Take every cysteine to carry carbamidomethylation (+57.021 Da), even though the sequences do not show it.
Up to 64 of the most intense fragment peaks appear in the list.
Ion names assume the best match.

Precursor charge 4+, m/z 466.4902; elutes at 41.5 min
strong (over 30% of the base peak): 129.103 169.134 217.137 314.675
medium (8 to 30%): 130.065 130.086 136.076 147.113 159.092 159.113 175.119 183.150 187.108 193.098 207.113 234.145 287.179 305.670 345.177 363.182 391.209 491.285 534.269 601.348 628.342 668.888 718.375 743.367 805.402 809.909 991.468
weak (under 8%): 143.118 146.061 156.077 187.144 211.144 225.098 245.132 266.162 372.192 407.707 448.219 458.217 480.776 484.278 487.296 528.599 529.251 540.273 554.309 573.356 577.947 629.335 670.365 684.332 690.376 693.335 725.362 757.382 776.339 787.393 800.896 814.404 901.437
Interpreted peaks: none made
Match: no peptide assigned
Precursor neutral mass: 1861.932 Da

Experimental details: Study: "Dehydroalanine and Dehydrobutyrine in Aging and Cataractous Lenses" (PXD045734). Species of origin: Homo sapiens. The sample: material: lens fiber cells; extract: urea-insoluble fraction; lens region: inner nucleus. Protein digestion was performed with trypsin. Run on Q Exactive, fragmented with HCD.